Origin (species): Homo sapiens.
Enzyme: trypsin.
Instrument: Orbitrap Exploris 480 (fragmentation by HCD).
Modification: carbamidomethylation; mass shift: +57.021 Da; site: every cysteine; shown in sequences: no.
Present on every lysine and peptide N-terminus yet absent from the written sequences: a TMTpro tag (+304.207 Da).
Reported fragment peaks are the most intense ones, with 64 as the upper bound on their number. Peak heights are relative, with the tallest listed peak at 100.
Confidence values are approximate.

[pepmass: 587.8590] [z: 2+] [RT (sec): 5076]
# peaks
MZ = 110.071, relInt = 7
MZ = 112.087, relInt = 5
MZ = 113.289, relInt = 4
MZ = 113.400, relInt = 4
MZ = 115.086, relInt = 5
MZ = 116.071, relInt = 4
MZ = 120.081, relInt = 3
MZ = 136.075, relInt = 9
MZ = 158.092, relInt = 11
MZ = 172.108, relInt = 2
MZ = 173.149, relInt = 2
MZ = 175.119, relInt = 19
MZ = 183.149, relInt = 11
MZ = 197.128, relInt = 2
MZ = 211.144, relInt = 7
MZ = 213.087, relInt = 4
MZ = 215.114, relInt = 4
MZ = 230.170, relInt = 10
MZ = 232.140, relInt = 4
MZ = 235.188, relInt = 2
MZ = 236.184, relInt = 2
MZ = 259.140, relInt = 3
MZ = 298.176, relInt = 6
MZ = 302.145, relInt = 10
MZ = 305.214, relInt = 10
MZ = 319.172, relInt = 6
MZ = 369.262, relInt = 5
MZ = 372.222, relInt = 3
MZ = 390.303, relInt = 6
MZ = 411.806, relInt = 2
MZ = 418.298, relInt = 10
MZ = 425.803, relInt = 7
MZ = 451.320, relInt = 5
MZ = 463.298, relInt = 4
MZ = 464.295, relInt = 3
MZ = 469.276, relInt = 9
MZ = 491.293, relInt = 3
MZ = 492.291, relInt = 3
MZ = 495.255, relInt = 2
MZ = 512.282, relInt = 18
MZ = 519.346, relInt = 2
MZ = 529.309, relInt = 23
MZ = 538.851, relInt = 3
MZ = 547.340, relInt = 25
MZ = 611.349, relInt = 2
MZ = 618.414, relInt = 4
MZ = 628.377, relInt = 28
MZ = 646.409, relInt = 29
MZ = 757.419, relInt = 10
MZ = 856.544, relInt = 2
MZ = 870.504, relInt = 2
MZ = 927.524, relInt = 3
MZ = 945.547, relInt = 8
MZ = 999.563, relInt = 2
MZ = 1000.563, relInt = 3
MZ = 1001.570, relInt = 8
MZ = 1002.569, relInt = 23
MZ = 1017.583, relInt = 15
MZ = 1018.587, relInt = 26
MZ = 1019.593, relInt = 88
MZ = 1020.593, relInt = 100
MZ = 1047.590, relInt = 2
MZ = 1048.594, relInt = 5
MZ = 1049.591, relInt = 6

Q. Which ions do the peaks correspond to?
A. 175.12 [y1]; 232.14 [y2]; 319.17 [y3]; 529.31 [y5]; 628.38 [y6]; 757.42 [y7]; 418.30 [b1]; 547.34 [b2]; 646.41 [b3]; 856.54 [b5]; 158.09 [y1-NH3]; 215.11 [y2-NH3]; 302.15 [y3-NH3]; 512.28 [y5-NH3]; 611.35 [y6-NH3]; 390.30 [a1]; 519.35 [a2]; 618.41 [a3]; 298.18 [int PIS]; 112.09 [imm R-NH3]; 305.21 [intact tag]

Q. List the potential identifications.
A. IEVPISGR - 0.99

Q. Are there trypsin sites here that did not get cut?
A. None were missed.

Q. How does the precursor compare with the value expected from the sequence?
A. Error in ppm: -0.7 (calculated m/z 587.8594).

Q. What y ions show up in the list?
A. y1, y2, y3, y5, y6 and y7.